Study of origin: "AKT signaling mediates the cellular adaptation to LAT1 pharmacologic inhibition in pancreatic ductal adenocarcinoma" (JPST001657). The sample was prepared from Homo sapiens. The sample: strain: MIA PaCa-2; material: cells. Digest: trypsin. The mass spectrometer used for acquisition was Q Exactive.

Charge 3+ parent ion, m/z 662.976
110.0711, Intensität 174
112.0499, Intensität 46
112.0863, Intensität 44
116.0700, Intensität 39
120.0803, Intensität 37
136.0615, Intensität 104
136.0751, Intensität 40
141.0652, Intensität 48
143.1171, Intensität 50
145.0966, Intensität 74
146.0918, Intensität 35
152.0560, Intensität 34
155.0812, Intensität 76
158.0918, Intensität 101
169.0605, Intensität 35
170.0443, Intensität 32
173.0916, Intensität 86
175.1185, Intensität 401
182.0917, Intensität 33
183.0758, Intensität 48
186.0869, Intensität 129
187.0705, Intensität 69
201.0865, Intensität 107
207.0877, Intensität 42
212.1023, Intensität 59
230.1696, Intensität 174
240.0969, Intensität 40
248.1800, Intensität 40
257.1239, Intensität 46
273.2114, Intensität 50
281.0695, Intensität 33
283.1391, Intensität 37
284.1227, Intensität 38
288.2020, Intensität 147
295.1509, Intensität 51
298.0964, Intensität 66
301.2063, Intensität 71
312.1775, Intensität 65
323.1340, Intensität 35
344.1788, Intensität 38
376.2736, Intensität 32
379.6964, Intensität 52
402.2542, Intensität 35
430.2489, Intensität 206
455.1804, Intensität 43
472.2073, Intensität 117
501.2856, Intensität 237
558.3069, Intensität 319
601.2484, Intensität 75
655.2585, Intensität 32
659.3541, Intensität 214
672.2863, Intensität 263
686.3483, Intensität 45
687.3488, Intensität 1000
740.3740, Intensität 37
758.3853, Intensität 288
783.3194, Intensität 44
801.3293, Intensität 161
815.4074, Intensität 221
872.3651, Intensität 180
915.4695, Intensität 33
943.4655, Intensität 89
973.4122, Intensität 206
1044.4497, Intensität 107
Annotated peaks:
* 110.07 = immonium H
* 112.09 = immonium R-NH3
* 145.10 = internal-AT-CO
* 155.08 = internal-AT-H2O
* 158.09 = y1-NH3
* 169.06 = internal-GE-H2O
* 173.09 = internal-AT
* 175.12 = y1
* 183.08 = internal-EA-H2O
* 186.09 = internal-GQ
* 187.07 = internal-GE
* 201.09 = internal-EA
* 230.17 = whole tag
* 257.12 = internal-AGQ
* 273.21 = a1
* 295.15 = y2-NH3
* 298.10 = internal-C[Carbamidomethyl]H
* 301.21 = b1
* 312.18 = y2
* 402.25 = a2
* 430.25 = b2
* 455.18 = y3-NH3
* 472.21 = y3
* 501.29 = b3
* 558.31 = b4
* 601.25 = y4
* 655.26 = y5-NH3
* 659.35 = a5
* 672.29 = y5
* 687.35 = b5
* 740.37 = b6-H2O
* 758.39 = b6
* 783.32 = y6-H2O
* 801.33 = y6
* 815.41 = b7
* 872.37 = y7
* 915.47 = a8
* 943.47 = b8
* 973.41 = y8
* 1044.45 = y9
Ranking:
  [TMT6plex]-AEAGEAGQATAEAEC[Carbamidomethyl]HR 99%
Formula: C76[13C]4H128N25[15N]O31S
Calculated mass: 1985.9064 Da
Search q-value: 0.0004
Neutral mass: 1985.906 Da